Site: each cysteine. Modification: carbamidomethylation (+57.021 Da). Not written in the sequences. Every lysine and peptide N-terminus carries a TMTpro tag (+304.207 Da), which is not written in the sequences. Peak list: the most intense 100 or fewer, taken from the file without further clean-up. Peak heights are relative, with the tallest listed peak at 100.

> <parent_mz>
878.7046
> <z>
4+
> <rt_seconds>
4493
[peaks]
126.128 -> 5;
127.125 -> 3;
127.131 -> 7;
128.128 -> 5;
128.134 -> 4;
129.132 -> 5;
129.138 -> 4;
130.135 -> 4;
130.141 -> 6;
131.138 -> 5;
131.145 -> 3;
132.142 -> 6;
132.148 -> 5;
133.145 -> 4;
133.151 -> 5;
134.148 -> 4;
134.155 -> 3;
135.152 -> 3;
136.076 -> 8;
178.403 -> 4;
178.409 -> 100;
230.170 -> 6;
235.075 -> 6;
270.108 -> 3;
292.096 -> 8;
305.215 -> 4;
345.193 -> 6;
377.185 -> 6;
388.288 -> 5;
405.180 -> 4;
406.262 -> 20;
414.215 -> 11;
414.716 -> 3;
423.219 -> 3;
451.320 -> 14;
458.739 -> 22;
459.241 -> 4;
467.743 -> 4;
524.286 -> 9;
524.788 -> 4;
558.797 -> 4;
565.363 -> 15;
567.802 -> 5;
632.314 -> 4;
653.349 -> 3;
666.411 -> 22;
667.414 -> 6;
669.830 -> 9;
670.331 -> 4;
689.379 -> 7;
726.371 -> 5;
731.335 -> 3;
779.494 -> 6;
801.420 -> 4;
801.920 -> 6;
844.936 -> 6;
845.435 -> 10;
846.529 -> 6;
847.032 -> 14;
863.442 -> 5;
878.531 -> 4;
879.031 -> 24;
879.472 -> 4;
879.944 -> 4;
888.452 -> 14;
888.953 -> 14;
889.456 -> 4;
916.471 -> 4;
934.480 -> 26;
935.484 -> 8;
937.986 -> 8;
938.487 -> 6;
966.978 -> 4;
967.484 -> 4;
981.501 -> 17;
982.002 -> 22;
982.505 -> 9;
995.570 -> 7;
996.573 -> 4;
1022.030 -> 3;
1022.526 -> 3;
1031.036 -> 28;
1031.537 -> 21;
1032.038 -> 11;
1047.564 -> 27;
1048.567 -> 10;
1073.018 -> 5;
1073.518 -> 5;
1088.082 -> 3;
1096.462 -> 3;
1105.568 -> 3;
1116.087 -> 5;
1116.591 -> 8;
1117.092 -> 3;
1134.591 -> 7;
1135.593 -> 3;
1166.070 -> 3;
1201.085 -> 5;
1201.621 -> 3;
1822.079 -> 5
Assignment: TPGESSAISM[Oxidation]GIVSVSSPDVSSVSELTNK with a sodium ion in place of a proton (+21.982 Da); the site is not settled
Conf.: 0.90
Protein: E3 ubiquitin-protein ligase HECTD1 (HECTD1, Q9ULT8); Residues: 1472-1500; Species: Homo sapiens; Precursor neutral mass: 3510.789 Da
Fragment annotation:
* 126.128 = reporter ion
* 127.125 = reporter ion
* 127.131 = reporter ion
* 128.128 = reporter ion
* 128.134 = reporter ion
* 129.132 = reporter ion
* 129.138 = reporter ion
* 130.135 = reporter ion
* 130.141 = reporter ion
* 131.138 = reporter ion
* 131.145 = reporter ion
* 132.142 = reporter ion
* 132.148 = reporter ion
* 133.145 = reporter ion
* 133.151 = reporter ion
* 134.148 = reporter ion
* 134.155 = reporter ion
* 135.152 = reporter ion
* 235.075 = int(SM[Oxidation])
* 292.096 = int(SM[Oxidation]G)
* 305.215 = whole tag
* 405.180 = int(ISM[Oxidation]G)
* 406.262 = b1
* 451.320 = y1
* 565.363 = y2
* 666.411 = y3
* 667.414 = y3 M+1
* 689.379 = b4
* 779.494 = y4
* 801.420 = y12^2
* 801.920 = y12^2 M+1
* 844.936 = y13^2
* 845.435 = b6-H2O
* 863.442 = b6
* 888.452 = y14^2
* 888.953 = y14^2 M+1
* 889.456 = y14^2 M+2
* 916.471 = b7-H2O
* 934.480 = b7
* 935.484 = b7 M+1
* 937.986 = y15^2
* 938.487 = y15^2 M+1
* 981.501 = y16^2
* 982.002 = y16^2 M+1
* 982.505 = y16^2 M+2
* 995.570 = y6
* 996.573 = y6 M+1
* 1022.030 = y17-H2O^2
* 1022.526 = y17-H2O^2 M+1
* 1031.036 = y17^2
* 1031.537 = y17^2 M+1
* 1032.038 = y17^2 M+2
* 1047.564 = b8
* 1048.567 = b8 M+1
* 1116.087 = y19^2
* 1116.591 = b9-H2O
* 1134.591 = b9
* 1135.593 = b9 M+1

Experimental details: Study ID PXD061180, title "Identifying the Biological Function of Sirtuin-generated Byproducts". Organism: Homo sapiens. Sample conditions: strain: HCT116; material: cell lysate; extract: soluble fraction after 48-58 °C heat gradient; multiplexed treatments: water control, O-acetyl-ADP-ribose, ADP-ribose, nicotinamide, NAD, AMP (1 mM each). For digestion, trypsin was used. Data were collected with HCD fragmentation on Orbitrap Fusion Lumos.